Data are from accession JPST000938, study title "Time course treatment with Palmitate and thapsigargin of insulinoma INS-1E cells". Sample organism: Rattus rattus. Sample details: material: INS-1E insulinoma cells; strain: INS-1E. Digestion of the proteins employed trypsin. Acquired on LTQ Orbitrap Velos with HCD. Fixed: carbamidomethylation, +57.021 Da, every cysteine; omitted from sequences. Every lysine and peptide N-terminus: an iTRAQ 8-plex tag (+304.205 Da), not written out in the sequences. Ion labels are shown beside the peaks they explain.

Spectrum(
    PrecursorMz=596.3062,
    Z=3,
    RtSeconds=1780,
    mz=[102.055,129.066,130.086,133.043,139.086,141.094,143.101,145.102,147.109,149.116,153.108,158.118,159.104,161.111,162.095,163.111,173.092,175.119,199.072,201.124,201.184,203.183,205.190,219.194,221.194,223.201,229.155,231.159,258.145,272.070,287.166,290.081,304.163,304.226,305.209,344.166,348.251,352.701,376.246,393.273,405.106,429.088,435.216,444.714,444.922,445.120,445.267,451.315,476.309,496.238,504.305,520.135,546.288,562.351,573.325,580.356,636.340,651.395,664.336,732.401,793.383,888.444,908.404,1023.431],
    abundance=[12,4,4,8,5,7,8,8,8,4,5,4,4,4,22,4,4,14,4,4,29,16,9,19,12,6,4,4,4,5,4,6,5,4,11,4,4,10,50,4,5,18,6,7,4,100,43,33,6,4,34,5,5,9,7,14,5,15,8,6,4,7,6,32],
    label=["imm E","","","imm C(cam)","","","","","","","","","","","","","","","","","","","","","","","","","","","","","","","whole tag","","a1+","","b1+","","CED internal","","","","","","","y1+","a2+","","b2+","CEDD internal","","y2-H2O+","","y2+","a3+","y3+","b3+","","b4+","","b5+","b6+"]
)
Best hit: AQCEDDLAEK 0.99
Modifications: only the fixed ones | Molecular formula: C60[13C]14H123N19[15N]2O27S | Theoretical neutral mass: 1785.9028 Da | Share of listed intensity explained: 36% | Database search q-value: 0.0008